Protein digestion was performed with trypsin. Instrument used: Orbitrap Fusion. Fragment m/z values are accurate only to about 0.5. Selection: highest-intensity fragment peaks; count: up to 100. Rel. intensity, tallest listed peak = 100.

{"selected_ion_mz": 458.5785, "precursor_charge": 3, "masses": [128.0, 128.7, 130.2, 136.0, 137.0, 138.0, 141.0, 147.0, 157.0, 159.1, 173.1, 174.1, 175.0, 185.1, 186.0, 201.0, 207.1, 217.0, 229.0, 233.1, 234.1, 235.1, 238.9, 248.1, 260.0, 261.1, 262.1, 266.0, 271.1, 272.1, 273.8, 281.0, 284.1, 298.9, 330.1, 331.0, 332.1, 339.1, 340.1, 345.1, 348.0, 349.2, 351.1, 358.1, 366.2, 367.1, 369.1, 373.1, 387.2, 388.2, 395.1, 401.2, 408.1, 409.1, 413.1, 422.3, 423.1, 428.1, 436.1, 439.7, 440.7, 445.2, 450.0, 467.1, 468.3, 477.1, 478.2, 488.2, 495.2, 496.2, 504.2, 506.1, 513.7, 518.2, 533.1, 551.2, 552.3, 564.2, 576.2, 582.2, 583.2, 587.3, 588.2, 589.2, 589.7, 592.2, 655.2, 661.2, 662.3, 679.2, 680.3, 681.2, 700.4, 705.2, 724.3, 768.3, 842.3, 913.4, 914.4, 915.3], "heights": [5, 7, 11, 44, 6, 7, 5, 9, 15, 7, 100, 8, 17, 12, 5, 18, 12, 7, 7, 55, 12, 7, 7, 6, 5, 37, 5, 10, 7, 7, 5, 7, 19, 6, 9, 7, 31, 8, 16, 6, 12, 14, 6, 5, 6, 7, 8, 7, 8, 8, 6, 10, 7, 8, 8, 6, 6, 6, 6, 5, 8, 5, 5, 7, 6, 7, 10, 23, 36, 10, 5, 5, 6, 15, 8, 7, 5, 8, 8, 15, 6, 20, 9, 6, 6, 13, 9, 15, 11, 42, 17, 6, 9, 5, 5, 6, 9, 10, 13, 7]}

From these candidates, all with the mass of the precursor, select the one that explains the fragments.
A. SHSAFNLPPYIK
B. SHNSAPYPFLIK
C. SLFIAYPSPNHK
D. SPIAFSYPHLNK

Which one? C, SLFIAYPSPNHK.

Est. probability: 99%
Fragment ions: 173.1 a2 | 136.0 imm(Y) | 679.2 y6 | 495.2 y4 | 587.3 y10++ | 284.1 y2 | 201.0 b2 | 680.3 y6 isotope | 340.1 y6++ | 582.2 y5 | 348.0 b3 | 913.4 y8 | 266.0 y2-H2O | 478.2 y4-NH3 | 496.2 y4 isotope | 147.0 y1 | 330.1 b3-H2O | 842.3 y7 | 564.2 y5-H2O | 477.1 y4-H2O | 513.7 y9++ | 583.2 y5 isotope